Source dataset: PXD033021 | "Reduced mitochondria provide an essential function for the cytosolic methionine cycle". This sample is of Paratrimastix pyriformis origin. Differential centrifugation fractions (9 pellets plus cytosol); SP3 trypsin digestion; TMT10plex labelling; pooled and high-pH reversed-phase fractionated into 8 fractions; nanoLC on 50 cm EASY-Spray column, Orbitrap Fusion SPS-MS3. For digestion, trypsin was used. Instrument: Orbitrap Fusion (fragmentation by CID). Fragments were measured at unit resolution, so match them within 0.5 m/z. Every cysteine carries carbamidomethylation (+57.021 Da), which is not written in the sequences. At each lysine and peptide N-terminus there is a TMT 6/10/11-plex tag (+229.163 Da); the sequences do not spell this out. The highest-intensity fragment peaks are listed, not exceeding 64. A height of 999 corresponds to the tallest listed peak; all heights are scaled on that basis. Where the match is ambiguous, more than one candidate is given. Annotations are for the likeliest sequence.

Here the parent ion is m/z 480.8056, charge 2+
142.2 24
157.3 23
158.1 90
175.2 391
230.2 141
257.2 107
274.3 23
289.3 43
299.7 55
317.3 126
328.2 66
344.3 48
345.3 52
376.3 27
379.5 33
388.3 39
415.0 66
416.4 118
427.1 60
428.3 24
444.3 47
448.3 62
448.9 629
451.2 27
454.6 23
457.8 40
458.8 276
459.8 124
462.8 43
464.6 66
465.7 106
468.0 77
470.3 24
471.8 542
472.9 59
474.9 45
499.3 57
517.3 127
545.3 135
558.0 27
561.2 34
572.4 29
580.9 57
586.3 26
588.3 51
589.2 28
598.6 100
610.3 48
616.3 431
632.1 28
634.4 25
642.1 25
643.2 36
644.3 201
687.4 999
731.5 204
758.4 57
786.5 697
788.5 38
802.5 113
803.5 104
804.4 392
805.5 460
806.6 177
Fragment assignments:
687.4  b5
786.5  b6
471.8  prec-H2O++
616.3  b4
175.2  y1
644.3  y6
545.3  y5
517.3  b3
317.3  b1
416.4  b2
257.2  y2-NH3
598.6  b4-H2O
158.1  y1-NH3
328.2  y3-NH3
499.3  b3-H2O
345.3  y3
444.3  y4
289.3  a1
388.3  a2
274.3  y2
Sequence: SVTVAVR (very strong)
Mass error: -0.0 ppm
Matched intensity: 52%
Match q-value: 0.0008
From protein: COP9 signalosome complex subunit 3 (PAPYR_5380, A0ABQ8ULM5)
Protein positions: 111-117
Protein's organism: Paratrimastix pyriformis
Measured neutral mass: 959.597 Da
Order not fixed by the main ion series: none